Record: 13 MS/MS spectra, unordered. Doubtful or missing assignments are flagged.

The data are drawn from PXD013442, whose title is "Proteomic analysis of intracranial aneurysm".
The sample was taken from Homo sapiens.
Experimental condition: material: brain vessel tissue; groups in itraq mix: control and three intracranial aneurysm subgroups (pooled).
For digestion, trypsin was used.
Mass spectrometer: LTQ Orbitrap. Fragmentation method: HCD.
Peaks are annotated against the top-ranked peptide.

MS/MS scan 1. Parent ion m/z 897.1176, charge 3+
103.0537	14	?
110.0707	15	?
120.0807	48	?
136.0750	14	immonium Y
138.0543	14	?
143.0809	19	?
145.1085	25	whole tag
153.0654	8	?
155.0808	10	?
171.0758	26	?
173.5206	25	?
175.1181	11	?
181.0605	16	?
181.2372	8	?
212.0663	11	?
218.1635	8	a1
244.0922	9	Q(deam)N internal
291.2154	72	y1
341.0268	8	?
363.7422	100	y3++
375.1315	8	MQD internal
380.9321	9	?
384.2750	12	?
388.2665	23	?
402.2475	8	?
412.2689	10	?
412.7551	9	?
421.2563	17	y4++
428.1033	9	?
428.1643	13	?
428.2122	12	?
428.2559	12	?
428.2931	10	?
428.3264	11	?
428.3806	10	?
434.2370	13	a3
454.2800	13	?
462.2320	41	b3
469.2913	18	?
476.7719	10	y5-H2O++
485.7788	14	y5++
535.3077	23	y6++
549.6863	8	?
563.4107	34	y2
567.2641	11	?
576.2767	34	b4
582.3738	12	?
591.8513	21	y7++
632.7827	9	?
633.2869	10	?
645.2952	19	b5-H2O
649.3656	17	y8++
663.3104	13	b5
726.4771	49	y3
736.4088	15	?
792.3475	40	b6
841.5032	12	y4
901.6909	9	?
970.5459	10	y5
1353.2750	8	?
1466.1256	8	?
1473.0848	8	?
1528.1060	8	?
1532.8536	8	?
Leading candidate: (itraq4)-TSQ(deam)NSELNNMQDLVEDYK(itraq4)K(itraq4) [85%]; alternatively (itraq4)-TSQN(deam)SELNNMQDLVEDYK(itraq4)K(itraq4) [10%]
Precursor mass error: +1.2 ppm | Protein: Keratin, type II cytoskeletal 2 epidermal (KRT2, P35908)

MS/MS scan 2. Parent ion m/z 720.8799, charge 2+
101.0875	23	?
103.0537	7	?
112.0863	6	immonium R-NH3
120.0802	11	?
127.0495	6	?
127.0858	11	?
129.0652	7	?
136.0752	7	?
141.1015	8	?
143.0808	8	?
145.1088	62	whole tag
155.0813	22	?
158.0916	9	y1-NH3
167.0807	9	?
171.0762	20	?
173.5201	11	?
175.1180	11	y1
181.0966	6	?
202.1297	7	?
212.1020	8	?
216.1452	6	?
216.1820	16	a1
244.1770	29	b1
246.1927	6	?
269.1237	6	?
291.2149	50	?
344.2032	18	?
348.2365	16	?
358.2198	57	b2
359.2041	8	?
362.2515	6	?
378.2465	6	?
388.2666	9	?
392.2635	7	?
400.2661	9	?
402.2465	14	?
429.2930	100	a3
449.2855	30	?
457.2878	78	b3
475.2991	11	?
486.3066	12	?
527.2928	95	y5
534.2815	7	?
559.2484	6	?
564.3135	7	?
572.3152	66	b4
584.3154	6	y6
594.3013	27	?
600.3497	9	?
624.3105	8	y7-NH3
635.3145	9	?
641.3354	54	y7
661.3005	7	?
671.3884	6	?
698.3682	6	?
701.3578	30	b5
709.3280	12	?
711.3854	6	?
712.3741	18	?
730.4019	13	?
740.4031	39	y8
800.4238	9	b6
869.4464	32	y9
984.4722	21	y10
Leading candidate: (itraq4)-VNVDEVGGE(-h2o)ALGR [80%]

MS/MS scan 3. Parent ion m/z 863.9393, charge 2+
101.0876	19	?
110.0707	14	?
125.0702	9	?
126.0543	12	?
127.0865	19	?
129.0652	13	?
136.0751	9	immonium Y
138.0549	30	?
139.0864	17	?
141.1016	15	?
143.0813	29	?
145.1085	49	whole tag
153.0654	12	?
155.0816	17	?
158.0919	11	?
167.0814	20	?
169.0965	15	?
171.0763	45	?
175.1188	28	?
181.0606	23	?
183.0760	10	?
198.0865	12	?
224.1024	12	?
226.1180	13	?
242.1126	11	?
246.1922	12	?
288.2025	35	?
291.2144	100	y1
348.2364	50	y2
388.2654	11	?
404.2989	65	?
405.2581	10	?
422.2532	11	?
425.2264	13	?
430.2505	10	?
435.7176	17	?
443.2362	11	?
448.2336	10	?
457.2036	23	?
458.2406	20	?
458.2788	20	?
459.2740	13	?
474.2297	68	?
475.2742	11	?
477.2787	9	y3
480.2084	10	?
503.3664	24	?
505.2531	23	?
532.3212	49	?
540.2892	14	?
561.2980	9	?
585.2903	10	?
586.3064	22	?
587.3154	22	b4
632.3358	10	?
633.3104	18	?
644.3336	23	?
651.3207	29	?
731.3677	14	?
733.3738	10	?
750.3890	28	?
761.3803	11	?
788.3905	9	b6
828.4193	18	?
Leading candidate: (itraq4)-ALEESNYE(cam)LEGK(itraq4) [25%]; alternatively (itraq4)-ALEE(cam)SNYELEGK(itraq4) [10%]

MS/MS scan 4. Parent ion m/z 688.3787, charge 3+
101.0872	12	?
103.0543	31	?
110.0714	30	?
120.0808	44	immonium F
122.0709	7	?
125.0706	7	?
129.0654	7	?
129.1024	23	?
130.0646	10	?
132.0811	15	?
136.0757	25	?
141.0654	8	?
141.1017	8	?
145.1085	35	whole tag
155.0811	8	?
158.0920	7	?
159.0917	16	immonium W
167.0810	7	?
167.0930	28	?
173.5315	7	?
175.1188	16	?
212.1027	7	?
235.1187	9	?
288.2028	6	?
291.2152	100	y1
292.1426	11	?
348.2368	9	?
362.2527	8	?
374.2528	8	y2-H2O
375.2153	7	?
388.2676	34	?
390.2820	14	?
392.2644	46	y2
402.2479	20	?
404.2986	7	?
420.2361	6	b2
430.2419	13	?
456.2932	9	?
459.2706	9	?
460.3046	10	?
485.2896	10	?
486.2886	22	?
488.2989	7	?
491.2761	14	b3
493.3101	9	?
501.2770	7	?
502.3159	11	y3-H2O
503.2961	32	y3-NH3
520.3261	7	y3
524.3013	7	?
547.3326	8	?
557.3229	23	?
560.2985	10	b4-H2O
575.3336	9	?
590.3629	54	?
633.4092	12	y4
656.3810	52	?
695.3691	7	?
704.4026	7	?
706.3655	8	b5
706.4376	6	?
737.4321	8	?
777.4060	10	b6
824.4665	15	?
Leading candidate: (itraq4)-QFASQAN(deam)VVGPWIQTK(itraq4) [65%]; alternatively (itraq4)-QFASQANVVGPWIQTK(itraq4) picked at isotope +1 [25%]
Protein: Alpha-actinin-4 (ACTN4, O43707)

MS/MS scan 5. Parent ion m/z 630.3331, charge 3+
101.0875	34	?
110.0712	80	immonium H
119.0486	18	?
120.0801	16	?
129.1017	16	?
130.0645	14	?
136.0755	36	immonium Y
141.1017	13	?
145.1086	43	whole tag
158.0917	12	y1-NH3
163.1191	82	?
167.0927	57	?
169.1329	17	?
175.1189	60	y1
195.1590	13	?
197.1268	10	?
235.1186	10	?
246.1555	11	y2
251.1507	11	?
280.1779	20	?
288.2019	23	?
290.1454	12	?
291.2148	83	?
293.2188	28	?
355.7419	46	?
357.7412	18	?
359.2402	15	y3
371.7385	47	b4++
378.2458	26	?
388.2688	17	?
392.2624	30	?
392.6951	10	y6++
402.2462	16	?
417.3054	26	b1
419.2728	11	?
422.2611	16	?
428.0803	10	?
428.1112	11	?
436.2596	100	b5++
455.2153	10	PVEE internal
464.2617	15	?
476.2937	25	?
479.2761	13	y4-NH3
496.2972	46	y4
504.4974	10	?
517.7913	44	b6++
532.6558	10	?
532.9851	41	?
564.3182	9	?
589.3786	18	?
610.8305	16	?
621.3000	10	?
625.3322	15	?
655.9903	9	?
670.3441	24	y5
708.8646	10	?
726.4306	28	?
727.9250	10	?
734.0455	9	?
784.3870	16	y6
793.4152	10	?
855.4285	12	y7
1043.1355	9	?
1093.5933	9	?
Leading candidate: (itraq4)-K(itraq4)PVEEYANC(pam)HLAR [90%]
Precursor mass error: -5.0 ppm | Protein: Serotransferrin (TF, P02787)

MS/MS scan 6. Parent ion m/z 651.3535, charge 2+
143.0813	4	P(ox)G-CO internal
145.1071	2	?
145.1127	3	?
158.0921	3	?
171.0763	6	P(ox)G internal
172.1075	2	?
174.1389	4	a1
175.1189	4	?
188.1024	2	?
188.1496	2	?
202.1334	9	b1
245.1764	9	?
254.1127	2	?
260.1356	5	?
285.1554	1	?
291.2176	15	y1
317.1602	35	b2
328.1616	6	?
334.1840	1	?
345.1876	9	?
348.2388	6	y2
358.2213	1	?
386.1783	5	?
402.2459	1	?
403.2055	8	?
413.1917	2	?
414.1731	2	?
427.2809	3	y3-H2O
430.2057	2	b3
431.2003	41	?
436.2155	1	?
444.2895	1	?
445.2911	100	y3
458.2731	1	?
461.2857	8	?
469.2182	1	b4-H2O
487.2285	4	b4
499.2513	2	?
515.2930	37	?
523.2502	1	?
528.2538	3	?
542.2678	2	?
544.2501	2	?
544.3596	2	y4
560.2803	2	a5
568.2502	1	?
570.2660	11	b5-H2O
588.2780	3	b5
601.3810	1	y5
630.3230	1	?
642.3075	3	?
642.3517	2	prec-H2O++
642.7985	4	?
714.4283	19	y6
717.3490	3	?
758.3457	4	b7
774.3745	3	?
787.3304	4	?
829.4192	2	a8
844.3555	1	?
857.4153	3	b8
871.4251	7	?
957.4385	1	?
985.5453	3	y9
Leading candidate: (itraq4)-GDP(ox)GTP(ox)GVPGK(itraq4) [90%]
Precursor mass error: +4.4 ppm | Protein: Collagen alpha-1(IV) chain (COL4A1, P02462)

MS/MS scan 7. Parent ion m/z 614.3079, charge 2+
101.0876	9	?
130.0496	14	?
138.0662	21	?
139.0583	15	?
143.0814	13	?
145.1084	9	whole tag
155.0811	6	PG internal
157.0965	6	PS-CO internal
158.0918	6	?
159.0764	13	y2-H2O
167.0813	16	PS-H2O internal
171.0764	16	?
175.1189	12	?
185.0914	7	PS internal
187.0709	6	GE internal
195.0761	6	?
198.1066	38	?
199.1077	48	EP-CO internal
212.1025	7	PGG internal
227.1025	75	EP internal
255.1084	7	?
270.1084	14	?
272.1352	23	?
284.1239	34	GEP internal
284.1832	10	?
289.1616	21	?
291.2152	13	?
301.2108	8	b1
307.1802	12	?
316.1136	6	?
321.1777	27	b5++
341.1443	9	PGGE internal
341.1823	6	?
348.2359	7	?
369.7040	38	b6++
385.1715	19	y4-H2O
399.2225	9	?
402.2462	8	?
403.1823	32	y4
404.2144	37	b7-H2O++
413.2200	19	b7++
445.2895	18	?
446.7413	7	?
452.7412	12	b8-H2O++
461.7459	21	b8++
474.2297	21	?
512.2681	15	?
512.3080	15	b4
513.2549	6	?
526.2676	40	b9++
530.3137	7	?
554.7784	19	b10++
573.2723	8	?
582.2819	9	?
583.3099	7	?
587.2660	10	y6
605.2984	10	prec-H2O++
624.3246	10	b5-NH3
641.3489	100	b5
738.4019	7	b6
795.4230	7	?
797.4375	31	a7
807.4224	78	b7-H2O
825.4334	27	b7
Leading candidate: (itraq4)-RPGGEPSPEGT [99%]
Precursor mass error: -0.1 ppm | Protein: Fibronectin (FN1, P02751)

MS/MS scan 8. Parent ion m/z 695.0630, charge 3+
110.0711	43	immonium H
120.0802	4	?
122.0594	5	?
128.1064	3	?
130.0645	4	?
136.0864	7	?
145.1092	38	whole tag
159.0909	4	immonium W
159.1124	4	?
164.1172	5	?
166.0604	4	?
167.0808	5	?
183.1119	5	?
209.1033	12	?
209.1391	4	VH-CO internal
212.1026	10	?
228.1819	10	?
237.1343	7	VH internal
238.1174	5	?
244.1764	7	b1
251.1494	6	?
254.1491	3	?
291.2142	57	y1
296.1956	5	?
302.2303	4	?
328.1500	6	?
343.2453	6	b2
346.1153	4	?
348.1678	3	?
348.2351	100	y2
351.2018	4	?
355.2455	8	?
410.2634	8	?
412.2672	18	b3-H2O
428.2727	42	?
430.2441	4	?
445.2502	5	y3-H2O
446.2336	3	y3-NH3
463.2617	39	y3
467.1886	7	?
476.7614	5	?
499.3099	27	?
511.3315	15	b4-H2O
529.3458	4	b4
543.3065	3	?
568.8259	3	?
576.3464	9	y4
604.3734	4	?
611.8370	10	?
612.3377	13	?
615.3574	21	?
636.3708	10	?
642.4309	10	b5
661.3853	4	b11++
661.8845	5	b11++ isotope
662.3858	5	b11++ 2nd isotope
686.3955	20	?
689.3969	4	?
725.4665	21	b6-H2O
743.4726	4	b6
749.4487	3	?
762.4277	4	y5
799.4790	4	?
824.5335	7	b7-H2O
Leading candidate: (itraq4)-VVSVLTVVHQDWLN(deam)GK(itraq4) [99%]
Precursor mass error: -2.2 ppm | Protein: Immunoglobulin heavy constant gamma 2 (IGHG2, P01859)

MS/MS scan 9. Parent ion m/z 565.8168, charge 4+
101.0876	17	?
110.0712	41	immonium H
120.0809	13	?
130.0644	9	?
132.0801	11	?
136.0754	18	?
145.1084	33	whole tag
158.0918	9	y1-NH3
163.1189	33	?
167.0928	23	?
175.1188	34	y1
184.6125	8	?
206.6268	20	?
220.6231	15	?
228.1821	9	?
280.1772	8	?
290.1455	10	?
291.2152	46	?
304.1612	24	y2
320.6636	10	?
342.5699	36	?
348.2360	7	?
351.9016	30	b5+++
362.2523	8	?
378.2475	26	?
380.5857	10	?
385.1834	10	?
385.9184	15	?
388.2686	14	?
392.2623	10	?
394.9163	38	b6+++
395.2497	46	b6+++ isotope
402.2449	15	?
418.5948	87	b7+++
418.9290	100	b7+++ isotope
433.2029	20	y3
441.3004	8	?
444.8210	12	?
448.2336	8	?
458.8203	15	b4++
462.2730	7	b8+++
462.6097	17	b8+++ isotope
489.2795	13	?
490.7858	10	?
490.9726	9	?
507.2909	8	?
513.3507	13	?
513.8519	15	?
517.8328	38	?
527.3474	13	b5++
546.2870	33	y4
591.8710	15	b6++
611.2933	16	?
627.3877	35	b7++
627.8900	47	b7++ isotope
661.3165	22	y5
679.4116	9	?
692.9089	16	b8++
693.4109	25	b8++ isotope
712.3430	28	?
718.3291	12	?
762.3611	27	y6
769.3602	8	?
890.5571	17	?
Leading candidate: (itraq4)-LK(itraq4)NK(itraq4)HEAMITDLEER picked at isotope +1 [99%]
Protein: Myosin-9 (MYH9, P35579)

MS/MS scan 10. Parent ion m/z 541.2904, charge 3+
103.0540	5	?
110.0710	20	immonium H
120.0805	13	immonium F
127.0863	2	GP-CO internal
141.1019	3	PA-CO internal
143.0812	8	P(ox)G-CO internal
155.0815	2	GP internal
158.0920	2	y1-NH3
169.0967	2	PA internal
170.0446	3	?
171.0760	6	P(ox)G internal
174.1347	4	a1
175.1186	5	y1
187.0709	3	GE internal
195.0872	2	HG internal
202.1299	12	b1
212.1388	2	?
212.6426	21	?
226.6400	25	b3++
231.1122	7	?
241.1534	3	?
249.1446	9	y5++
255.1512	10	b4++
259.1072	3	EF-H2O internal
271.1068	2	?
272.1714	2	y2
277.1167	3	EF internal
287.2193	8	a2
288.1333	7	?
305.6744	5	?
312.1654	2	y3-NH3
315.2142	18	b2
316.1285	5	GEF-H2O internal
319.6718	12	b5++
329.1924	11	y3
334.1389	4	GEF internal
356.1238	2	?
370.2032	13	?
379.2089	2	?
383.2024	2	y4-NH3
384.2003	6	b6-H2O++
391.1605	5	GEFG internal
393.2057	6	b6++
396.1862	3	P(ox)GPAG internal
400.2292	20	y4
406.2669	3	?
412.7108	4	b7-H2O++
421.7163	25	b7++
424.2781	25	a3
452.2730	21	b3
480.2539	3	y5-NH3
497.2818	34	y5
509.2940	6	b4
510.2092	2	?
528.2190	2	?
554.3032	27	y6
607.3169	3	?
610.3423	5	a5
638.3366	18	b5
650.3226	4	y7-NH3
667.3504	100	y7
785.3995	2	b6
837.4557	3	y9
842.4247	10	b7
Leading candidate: (itraq4)-GLHGEFGLP(ox)GPAGPR [90%]
Precursor mass error: -0.0 ppm | Protein: Collagen alpha-2(I) chain (COL1A2, P08123)

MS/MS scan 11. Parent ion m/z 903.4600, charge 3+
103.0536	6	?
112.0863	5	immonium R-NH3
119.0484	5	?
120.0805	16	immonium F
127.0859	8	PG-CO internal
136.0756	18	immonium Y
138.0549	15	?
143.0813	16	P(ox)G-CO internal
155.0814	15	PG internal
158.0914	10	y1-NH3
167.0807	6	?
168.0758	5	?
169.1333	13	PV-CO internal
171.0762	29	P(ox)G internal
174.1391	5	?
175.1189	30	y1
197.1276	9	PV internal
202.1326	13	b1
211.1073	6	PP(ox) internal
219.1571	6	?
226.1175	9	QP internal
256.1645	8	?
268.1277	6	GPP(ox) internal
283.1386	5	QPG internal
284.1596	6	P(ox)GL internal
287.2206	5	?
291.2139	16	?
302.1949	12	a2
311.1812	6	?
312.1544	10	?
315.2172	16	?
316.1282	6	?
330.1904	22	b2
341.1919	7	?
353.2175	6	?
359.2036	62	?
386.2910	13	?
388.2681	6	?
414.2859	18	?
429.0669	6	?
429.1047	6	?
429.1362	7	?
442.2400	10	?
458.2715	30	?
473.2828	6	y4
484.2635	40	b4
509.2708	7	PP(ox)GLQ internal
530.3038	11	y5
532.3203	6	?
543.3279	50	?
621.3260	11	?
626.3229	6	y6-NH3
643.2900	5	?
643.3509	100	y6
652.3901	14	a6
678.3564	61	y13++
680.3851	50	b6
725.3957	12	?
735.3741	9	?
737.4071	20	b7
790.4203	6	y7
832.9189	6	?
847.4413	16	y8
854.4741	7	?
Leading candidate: (itraq4)-GQPGPVGPQGYNGPP(ox)GLQGFP(ox)GLQGR [35%]

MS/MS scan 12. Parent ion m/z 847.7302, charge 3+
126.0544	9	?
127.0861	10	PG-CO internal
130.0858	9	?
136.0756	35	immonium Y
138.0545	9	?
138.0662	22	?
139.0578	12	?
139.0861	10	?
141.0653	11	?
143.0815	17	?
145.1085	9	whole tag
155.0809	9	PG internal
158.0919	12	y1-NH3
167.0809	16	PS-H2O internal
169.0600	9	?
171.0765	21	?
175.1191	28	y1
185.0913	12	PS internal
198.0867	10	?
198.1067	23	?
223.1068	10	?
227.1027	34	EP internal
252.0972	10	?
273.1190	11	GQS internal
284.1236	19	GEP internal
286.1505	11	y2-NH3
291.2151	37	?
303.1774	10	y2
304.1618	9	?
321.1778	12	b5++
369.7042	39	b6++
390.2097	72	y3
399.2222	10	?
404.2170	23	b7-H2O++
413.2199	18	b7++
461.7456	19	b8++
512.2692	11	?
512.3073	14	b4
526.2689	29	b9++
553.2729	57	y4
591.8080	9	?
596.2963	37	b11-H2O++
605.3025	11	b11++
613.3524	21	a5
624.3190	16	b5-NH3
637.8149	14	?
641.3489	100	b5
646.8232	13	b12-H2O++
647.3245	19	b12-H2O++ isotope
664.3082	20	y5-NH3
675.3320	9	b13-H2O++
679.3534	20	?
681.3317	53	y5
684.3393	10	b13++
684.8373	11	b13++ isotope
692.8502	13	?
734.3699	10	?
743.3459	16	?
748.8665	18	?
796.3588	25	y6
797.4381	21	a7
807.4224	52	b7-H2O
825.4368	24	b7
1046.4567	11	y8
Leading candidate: (itraq4)-RPGGEPSPEGTTGQSYN(deam)QYSQR [99%]
Precursor mass error: +1.5 ppm | Protein: Fibronectin (FN1, P02751)

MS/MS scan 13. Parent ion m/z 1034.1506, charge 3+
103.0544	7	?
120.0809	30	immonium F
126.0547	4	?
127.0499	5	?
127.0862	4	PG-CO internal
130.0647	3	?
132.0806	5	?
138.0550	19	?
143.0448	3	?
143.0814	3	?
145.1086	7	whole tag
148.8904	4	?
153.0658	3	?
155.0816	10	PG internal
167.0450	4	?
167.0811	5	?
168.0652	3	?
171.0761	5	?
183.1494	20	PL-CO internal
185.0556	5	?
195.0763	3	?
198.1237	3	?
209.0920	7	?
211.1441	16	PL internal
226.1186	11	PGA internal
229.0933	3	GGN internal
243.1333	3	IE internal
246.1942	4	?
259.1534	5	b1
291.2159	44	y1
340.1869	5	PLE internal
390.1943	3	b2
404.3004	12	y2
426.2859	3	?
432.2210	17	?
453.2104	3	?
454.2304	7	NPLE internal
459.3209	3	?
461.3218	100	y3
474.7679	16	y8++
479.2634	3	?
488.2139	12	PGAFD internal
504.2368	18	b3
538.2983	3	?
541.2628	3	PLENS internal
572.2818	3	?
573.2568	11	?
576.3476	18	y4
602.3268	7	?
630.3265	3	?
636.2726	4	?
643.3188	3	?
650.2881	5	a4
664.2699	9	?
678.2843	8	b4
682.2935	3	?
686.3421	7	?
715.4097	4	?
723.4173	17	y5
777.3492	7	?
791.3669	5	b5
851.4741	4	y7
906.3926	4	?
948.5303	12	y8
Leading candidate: (itraq4)-NMNC(pam)IEMGGNPLENSGFEPGAFDGLK(itraq4) [40%]